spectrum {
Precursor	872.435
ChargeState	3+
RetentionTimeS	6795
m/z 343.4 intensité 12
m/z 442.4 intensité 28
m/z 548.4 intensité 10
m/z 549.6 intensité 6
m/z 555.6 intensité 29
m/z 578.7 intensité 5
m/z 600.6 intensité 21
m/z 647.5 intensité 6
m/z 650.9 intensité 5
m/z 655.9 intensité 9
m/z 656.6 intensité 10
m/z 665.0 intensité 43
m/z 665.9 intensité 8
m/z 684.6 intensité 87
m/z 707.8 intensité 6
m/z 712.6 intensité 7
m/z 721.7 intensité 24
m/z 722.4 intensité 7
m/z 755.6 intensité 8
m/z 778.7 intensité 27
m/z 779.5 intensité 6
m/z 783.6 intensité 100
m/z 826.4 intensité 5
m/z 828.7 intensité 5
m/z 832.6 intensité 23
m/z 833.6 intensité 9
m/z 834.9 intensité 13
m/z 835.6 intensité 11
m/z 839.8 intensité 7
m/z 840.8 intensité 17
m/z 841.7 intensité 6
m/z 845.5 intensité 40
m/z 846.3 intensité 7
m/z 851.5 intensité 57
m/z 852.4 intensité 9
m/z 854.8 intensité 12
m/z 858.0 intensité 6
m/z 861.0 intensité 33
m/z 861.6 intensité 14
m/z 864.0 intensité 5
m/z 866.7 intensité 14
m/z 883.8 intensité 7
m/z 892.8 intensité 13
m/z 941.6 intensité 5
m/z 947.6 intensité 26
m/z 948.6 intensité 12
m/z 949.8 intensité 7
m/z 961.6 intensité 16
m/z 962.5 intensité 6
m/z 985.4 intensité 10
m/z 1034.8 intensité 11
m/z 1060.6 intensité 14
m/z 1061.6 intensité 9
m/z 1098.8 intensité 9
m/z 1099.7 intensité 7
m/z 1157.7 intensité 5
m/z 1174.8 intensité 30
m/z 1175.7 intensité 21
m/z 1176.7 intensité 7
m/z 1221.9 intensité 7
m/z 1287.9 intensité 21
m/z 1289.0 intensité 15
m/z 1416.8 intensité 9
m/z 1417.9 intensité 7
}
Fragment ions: y4 at 548.4, y5 +V at 647.5, y7 +NA at 832.6, y8 +D at 947.6, y9 +L at 1060.6, y10 +N at 1174.8, y11 +I at 1287.9, y12 +E at 1416.8, b7 at 961.6, b9^2 +HT at 600.6, b10^2 +E at 665.0, b11^2 +I at 721.7, b12^2 +N at 778.7, b13^2 +L at 834.9, b14^2 +D at 892.8, b16^2 +NA at 985.4, b17^2 +V at 1034.8, y10-NH3 at 1157.7, b10-H2O^2 at 655.9, b11-H2O^2 at 712.6, p-H2O^3 at 866.7, y7 13C at 833.6, y8 13C at 948.6, b7 13C at 962.5, y9 13C at 1061.6, y10 13C at 1175.7, y11 13C at 1289.0, y12 13C at 1417.9
Peptide: (tmt)-PM(ox)EISGTHTEINLDNAVEMIR (0.95); else (tmt)-P(ox)MEISGTHTEINLDNAVEMIR (0.05)
PTMs: a TMT 6/10/11-plex tag on the N-terminus and oxidation on M2
Molecular formula: C107[13C]4H184N29[15N]O38S2
Backbone bonds with an ion: 9 of 20
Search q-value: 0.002
Protein: NAD(P) transhydrogenase, mitochondrial (Nnt, Q61941)
Residues: 902-922
Observed mass: 2614.283 Da
Order not fixed by the main ion series: P1-T7, H8-T9, N15-A16, E18-R21

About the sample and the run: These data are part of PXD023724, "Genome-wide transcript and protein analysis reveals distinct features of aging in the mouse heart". Source organism: Mus musculus. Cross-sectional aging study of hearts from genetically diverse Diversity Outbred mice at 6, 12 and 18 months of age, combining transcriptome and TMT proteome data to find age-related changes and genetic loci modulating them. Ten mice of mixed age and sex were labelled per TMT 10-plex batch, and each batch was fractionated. Whole hearts lysed in SDS buffer, reduced/alkylated, methanol/chloroform precipitated, Lys-C/trypsin digested, TMT 10-plex labelled, basic reversed-phase fractionated into 24 fractions, LC-MS/MS on Orbitrap Fusion. Sample details: strain: Diversity Outbred; material: heart; mixed in run: 10 mice of ages 6, 12 and 18 months, both sexes. Proteolytic enzyme: trypsin. Spectra were recorded on Orbitrap Fusion using CID fragmentation. Fragments were measured at unit resolution, so match them within 0.5 m/z.